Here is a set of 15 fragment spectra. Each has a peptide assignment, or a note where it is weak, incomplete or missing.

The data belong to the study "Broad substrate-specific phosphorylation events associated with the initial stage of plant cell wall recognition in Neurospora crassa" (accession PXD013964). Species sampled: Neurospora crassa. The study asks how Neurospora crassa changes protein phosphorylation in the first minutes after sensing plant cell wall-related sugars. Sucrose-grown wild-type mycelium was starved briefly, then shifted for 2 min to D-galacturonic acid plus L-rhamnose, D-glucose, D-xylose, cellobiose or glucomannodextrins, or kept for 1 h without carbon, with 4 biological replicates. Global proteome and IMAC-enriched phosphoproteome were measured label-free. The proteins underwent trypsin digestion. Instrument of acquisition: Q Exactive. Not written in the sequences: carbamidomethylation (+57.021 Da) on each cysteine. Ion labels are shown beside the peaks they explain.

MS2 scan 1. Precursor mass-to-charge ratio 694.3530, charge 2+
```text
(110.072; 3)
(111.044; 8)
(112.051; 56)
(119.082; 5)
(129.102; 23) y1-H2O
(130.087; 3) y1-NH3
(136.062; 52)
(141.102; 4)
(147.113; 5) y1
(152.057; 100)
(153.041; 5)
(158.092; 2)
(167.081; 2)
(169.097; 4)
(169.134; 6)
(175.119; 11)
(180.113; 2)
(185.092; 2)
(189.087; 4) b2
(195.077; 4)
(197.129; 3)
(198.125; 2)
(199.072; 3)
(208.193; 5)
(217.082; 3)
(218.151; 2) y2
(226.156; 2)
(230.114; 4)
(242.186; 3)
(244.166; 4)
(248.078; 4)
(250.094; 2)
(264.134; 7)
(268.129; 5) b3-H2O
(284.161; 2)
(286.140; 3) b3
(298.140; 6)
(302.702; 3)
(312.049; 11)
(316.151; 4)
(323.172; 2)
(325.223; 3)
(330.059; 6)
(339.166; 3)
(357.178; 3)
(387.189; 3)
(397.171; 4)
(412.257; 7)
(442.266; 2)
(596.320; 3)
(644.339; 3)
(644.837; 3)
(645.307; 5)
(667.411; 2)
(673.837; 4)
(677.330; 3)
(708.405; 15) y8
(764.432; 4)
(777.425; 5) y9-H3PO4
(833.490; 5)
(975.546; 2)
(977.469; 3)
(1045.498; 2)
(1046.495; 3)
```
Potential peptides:
1. TSPVKS[Phospho]PPAGPAAK [90%]

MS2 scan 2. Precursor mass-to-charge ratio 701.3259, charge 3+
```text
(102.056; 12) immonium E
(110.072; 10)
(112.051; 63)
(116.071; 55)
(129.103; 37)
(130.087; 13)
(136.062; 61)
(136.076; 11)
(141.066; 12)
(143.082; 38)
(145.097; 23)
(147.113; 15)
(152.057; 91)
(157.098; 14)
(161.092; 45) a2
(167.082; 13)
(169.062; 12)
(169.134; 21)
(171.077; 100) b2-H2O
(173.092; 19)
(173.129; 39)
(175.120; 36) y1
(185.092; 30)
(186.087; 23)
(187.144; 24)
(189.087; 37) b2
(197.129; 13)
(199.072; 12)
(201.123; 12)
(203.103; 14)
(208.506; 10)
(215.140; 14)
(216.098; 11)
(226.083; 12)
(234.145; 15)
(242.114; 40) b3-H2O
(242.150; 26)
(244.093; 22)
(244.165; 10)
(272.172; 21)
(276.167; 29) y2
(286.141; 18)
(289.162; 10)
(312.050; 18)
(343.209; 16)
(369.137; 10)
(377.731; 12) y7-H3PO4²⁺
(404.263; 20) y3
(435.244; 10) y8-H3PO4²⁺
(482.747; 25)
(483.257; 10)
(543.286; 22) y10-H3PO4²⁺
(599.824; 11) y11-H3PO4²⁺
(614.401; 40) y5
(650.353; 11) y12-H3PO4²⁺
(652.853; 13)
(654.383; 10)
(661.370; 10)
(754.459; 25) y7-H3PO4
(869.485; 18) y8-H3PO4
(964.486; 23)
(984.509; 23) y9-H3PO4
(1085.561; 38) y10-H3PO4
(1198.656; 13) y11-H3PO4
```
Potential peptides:
1. STANETTTLTDDAS[Phospho]PIKTR [99%]

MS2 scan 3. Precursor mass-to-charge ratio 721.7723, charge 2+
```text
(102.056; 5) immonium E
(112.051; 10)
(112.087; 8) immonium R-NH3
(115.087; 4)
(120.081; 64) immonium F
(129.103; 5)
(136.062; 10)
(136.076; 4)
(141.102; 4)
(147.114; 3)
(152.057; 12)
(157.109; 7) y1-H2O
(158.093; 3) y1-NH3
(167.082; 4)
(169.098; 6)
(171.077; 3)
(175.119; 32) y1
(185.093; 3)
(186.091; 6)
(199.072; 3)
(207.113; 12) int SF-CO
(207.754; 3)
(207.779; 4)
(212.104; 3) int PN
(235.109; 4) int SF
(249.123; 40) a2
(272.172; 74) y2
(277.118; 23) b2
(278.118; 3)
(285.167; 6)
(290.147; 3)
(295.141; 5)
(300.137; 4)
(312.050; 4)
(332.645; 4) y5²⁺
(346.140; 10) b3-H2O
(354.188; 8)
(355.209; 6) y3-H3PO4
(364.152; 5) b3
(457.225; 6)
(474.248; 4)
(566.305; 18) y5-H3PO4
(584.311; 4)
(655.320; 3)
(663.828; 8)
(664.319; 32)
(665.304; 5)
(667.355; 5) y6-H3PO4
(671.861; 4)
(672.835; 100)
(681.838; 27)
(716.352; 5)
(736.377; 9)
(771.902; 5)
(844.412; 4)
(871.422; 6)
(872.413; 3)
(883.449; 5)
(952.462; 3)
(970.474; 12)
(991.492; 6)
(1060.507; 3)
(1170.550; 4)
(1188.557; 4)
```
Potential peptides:
1. FESFS[Phospho]TPNT[Phospho]PR [60%]
2. FES[Phospho]FSTPNT[Phospho]PR [30%]
Too few site-determining ions to place the modification firmly.

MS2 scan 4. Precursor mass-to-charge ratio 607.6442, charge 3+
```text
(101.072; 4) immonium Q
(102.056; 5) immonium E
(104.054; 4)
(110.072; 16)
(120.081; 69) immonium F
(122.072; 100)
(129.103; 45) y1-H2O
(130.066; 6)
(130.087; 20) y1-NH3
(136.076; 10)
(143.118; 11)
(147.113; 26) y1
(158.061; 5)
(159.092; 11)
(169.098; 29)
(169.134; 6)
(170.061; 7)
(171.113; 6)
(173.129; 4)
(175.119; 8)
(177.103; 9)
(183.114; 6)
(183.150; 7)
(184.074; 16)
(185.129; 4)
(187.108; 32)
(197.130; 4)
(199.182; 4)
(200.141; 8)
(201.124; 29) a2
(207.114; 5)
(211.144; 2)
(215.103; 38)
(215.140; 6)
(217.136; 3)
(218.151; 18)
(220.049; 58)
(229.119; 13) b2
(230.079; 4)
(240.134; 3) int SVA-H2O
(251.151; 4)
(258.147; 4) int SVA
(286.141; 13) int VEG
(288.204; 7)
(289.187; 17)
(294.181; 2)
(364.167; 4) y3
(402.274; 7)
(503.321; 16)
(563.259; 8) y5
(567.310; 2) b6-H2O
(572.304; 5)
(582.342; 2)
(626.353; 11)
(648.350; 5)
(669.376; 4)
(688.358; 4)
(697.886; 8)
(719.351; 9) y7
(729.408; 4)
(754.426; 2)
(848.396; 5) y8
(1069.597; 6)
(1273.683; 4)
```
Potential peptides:
1. LDVSVAAAFVEGVAQGCK [90%]

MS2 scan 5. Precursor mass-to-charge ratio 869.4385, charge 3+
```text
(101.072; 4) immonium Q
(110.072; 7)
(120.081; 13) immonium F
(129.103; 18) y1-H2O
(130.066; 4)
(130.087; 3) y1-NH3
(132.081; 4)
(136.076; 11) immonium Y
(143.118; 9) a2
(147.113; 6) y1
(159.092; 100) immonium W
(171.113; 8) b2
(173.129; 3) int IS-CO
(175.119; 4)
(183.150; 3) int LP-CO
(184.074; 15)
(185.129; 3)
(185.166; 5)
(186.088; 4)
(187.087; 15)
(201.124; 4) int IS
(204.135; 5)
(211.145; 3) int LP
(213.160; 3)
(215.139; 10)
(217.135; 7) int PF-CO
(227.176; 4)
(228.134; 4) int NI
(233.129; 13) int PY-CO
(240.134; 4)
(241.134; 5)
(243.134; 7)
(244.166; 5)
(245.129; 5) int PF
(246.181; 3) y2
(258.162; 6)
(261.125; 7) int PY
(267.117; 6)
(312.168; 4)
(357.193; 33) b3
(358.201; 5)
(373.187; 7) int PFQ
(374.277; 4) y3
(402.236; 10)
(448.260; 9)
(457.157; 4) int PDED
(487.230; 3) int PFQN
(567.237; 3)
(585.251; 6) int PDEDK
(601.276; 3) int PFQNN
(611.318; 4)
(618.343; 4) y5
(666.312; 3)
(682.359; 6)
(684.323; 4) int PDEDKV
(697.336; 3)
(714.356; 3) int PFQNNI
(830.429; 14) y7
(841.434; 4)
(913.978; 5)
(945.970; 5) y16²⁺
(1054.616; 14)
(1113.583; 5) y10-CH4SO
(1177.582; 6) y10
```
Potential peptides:
1. GLWVPYPFQNNISM[Oxidation]LPDEDKVK [90%]

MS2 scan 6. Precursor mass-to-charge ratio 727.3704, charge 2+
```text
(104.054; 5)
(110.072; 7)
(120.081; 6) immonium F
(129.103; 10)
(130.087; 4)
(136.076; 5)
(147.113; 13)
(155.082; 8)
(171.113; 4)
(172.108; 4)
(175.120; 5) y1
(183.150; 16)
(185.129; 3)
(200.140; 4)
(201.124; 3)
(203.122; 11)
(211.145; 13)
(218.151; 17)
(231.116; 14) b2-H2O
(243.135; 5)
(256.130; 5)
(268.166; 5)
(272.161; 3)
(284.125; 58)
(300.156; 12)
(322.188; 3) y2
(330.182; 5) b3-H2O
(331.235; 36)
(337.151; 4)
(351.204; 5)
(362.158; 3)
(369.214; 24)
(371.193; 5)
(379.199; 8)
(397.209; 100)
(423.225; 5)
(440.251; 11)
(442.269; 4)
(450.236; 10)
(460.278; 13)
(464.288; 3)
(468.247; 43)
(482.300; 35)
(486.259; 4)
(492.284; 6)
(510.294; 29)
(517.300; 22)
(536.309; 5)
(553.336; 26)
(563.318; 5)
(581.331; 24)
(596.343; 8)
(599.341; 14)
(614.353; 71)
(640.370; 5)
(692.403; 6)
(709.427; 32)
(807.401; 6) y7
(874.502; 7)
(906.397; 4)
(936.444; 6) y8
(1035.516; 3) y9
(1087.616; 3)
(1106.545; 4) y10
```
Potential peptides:
1. FTVAVEASTPEFR [90%]

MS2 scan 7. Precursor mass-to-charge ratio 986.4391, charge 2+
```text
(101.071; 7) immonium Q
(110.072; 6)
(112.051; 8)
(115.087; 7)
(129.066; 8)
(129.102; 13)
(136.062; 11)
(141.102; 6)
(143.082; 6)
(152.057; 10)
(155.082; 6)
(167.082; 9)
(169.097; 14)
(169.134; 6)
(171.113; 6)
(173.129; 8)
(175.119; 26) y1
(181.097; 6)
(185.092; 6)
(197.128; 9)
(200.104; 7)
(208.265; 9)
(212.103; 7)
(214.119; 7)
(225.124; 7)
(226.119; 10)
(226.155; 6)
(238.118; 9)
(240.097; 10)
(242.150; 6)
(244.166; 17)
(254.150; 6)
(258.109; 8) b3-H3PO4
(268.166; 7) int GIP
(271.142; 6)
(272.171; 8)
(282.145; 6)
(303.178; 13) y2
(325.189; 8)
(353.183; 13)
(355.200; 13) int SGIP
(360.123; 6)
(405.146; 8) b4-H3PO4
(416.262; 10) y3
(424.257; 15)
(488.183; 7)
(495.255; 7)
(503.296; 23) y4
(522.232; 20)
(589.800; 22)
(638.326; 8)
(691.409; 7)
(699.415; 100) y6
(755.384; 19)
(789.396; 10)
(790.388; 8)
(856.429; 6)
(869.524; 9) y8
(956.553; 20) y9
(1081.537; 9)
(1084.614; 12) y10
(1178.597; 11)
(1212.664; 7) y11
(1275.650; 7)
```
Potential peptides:
1. S[Phospho]STM[Oxidation]EQQQSGIPVSIQR [45%]
2. SST[Phospho]M[Oxidation]EQQQSGIPVSIQR [25%]
3. SS[Phospho]TM[Oxidation]EQQQSGIPVSIQR [20%]
Too few site-determining ions to place the modification firmly.

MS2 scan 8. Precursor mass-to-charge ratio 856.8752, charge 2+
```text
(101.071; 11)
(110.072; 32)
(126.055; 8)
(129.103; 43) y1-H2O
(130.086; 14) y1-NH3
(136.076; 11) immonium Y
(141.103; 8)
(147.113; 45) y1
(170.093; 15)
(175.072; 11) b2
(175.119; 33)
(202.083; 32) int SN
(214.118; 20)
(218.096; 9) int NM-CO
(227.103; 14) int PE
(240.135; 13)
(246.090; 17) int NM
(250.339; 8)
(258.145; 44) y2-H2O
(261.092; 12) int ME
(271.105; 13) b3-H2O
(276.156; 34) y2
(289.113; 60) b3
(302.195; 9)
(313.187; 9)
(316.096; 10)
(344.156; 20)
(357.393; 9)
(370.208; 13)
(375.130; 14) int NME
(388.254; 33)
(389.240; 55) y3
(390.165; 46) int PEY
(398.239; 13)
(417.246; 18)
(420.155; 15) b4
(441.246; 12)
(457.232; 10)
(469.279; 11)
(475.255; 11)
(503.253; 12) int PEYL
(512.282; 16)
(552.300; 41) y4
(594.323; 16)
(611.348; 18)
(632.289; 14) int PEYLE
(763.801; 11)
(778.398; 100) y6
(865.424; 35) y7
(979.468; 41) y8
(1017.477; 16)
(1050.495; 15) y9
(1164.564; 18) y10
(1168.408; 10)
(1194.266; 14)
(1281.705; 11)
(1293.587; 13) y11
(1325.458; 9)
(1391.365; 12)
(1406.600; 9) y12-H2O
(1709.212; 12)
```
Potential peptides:
1. SSNMENANSPEYLEK [99%]

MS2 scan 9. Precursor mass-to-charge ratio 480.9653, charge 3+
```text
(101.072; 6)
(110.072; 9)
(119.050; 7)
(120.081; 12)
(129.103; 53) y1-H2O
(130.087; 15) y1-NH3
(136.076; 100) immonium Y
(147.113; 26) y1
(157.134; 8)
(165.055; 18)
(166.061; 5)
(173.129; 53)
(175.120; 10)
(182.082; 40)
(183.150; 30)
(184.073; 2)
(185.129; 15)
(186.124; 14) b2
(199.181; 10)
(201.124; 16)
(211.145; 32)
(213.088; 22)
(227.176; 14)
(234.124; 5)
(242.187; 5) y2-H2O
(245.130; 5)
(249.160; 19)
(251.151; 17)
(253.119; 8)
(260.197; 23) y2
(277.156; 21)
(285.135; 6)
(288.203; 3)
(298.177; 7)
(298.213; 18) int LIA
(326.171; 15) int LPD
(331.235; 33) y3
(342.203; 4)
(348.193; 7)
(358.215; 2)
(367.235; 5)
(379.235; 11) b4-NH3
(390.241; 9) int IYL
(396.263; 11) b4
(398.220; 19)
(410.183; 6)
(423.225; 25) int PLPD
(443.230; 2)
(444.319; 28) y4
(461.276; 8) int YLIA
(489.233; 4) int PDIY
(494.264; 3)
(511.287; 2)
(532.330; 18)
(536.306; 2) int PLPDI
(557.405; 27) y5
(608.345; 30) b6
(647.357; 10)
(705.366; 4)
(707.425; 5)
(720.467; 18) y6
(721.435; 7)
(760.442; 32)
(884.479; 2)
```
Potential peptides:
1. GKPLPDIYLIALK [99%]

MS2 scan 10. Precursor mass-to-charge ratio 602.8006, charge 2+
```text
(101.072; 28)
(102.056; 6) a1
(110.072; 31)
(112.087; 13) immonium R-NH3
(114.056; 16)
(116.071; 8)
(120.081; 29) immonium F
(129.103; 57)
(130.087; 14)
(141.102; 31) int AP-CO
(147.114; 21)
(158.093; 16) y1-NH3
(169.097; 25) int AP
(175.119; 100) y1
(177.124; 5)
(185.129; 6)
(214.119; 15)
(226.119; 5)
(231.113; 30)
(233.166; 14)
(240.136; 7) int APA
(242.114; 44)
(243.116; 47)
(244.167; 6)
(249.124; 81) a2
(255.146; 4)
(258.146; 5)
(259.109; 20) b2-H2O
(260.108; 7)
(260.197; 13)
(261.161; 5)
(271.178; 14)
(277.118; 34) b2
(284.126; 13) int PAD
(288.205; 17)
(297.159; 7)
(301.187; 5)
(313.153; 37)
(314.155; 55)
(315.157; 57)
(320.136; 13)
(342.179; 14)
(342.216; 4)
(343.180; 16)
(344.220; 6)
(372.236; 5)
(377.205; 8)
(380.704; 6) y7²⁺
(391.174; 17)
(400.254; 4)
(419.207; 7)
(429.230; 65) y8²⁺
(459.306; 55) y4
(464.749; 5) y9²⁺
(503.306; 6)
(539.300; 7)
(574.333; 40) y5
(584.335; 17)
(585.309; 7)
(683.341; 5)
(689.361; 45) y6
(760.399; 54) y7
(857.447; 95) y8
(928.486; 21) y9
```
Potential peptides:
1. EFAPADDGKVR [99%]

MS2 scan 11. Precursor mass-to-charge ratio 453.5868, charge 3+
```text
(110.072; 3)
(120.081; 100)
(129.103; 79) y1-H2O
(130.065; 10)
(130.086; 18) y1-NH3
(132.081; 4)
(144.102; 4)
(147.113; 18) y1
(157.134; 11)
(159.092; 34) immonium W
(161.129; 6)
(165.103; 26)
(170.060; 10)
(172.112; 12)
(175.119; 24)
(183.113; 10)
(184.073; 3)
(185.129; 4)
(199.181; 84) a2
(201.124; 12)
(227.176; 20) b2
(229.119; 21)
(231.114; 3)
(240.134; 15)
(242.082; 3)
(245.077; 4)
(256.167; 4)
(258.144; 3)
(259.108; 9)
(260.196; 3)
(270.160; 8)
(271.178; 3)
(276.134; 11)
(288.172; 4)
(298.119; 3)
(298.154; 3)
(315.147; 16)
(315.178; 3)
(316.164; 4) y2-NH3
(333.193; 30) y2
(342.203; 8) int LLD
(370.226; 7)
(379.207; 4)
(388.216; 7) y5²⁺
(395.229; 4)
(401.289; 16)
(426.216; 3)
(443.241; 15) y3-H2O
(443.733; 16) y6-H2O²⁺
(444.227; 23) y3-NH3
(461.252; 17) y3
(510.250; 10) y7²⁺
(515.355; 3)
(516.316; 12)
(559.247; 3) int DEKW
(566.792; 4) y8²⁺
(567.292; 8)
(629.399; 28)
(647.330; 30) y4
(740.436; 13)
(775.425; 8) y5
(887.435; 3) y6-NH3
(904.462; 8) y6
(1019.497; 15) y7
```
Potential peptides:
1. LLLDEKWQWK [99%]

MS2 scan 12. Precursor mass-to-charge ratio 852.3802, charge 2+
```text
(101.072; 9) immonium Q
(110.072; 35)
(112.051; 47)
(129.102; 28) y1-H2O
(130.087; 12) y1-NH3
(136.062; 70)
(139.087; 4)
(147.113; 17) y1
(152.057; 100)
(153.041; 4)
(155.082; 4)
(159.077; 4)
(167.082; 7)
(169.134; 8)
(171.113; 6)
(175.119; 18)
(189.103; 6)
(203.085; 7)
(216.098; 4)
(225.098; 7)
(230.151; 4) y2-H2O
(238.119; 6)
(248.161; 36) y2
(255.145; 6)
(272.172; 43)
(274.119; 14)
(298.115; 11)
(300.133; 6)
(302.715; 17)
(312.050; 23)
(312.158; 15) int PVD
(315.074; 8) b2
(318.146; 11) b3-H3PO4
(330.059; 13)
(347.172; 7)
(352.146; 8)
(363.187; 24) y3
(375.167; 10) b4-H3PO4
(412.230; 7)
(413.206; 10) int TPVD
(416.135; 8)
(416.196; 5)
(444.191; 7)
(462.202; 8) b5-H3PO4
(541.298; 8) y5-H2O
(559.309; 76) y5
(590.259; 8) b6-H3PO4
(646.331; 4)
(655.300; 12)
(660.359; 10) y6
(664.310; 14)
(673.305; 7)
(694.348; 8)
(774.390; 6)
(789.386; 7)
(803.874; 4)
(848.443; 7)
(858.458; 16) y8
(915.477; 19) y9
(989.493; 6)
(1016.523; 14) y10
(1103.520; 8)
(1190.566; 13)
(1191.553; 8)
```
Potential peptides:
1. S[Phospho]FTGSQTGPTTPVDTK [80%]
2. SFT[Phospho]GSQTGPTTPVDTK [10%]
3. SFTGS[Phospho]QTGPTTPVDTK [10%]
Too few site-determining ions to place the modification firmly.

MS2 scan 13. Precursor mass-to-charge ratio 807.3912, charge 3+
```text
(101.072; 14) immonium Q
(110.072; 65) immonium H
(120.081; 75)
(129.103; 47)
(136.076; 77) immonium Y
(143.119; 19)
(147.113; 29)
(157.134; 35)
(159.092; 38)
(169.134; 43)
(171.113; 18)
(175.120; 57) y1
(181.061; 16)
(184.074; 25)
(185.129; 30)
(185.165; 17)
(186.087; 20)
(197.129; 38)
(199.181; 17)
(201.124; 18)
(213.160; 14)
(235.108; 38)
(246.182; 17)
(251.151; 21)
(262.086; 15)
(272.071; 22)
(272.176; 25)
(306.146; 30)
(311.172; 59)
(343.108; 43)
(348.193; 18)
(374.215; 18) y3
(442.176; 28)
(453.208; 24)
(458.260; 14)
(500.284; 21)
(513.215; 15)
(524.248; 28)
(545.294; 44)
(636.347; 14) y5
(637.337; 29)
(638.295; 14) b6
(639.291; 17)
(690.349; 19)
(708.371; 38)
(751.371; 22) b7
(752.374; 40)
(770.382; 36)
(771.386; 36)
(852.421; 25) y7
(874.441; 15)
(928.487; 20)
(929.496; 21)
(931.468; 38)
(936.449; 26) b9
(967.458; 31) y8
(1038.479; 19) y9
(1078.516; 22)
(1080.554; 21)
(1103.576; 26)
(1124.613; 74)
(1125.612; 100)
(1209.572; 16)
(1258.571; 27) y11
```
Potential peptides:
1. GHQSVEIGQLLGYADSEYVAQR [90%]

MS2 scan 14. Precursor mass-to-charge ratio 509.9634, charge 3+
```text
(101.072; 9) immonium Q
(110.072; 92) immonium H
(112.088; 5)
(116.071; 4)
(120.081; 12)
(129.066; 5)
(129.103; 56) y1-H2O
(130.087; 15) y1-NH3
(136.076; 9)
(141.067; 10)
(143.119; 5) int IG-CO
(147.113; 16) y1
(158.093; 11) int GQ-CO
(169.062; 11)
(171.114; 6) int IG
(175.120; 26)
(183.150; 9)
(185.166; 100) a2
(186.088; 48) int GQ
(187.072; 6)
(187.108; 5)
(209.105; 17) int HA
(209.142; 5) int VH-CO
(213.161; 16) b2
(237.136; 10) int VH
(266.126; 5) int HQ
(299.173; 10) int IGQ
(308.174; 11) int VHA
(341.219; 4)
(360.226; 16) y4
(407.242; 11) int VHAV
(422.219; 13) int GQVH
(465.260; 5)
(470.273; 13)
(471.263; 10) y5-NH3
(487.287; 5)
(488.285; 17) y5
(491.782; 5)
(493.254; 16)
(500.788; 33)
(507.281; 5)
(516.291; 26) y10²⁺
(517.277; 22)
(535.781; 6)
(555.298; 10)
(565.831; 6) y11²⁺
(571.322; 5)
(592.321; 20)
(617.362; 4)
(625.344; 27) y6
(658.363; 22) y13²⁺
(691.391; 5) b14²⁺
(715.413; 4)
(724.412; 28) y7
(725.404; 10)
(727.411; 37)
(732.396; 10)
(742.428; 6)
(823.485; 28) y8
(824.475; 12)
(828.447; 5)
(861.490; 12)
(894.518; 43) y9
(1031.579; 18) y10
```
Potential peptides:
1. VIGQVHAVVHQGGVK [99%]

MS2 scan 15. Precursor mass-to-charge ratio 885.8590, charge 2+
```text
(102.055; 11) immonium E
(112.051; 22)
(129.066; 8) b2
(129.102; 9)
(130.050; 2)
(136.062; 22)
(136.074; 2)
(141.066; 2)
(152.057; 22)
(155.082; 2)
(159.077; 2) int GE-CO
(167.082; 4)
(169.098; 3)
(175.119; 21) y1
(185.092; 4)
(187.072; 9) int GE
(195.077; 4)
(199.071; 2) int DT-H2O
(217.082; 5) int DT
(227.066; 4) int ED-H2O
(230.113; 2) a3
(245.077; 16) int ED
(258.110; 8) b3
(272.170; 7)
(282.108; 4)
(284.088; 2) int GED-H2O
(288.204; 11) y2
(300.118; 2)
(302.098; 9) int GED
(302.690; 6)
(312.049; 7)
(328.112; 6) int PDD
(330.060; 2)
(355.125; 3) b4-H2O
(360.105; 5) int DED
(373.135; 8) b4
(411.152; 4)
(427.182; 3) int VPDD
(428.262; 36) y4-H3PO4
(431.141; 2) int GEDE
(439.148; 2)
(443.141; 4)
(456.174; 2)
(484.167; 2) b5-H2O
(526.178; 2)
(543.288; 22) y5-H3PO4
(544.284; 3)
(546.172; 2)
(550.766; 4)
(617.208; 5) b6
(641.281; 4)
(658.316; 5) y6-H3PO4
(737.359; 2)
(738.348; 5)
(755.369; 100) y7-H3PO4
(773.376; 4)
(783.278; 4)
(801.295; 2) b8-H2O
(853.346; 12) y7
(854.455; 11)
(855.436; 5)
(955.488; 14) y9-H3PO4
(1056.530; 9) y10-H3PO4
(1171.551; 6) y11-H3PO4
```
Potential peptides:
1. AGEDEDTTVPDDAS[Phospho]IR [99%]